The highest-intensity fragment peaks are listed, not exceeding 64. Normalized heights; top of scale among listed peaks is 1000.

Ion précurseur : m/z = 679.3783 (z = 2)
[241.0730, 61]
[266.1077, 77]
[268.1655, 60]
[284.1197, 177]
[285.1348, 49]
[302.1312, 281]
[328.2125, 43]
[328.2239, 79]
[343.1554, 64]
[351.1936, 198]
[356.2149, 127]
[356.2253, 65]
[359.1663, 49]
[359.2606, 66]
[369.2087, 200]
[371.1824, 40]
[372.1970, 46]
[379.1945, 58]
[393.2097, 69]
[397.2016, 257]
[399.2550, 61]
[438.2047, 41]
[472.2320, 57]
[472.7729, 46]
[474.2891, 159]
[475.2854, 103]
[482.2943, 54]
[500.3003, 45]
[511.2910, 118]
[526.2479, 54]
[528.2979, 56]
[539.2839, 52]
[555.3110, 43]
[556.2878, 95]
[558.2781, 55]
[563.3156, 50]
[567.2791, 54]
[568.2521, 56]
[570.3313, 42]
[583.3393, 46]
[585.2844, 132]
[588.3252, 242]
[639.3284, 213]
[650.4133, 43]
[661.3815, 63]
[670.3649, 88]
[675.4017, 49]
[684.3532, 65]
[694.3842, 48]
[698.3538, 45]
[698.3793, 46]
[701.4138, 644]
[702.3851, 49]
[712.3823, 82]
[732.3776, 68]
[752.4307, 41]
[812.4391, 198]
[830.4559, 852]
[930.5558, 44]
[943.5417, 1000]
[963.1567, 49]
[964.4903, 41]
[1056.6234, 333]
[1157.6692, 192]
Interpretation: E(me)ASILELNDLVK (confidence 60%)
Precursor neutral mass: 1356.742 Da
Fragment matches:
[241.0730, 61] "?"
[266.1077, 77] "?"
[268.1655, 60] "?"
[284.1197, 177] "b3-H2O"
[285.1348, 49] "?"
[302.1312, 281] "b3"
[328.2125, 43] "?"
[328.2239, 79] "?"
[343.1554, 64] "?"
[351.1936, 198] "?"
[356.2149, 127] "int(ILE)"
[356.2253, 65] "?"
[359.1663, 49] "?"
[359.2606, 66] "y3"
[369.2087, 200] "?"
[371.1824, 40] "?"
[372.1970, 46] "?"
[379.1945, 58] "?"
[393.2097, 69] "?"
[397.2016, 257] "b4-H2O"
[399.2550, 61] "?"
[438.2047, 41] "?"
[472.2320, 57] "?"
[472.7729, 46] "?"
[474.2891, 159] "y4"
[475.2854, 103] "?"
[482.2943, 54] "?"
[500.3003, 45] "a5"
[511.2910, 118] "?"
[526.2479, 54] "?"
[528.2979, 56] "b5"
[539.2839, 52] "?"
[555.3110, 43] "?"
[556.2878, 95] "?"
[558.2781, 55] "?"
[563.3156, 50] "?"
[567.2791, 54] "?"
[568.2521, 56] "?"
[570.3313, 42] "?"
[583.3393, 46] "?"
[585.2844, 132] "?"
[588.3252, 242] "y5"
[639.3284, 213] "b6-H2O"
[650.4133, 43] "?"
[661.3815, 63] "?"
[670.3649, 88] "p-H2O 2+"
[675.4017, 49] "?"
[684.3532, 65] "?"
[694.3842, 48] "?"
[698.3538, 45] "?"
[698.3793, 46] "?"
[701.4138, 644] "y6"
[702.3851, 49] "?"
[712.3823, 82] "?"
[732.3776, 68] "?"
[752.4307, 41] "?"
[812.4391, 198] "y7-H2O"
[830.4559, 852] "y7"
[930.5558, 44] "?"
[943.5417, 1000] "y8"
[963.1567, 49] "?"
[964.4903, 41] "?"
[1056.6234, 333] "y9"
[1157.6692, 192] "?"

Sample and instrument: The protease used was trypsin.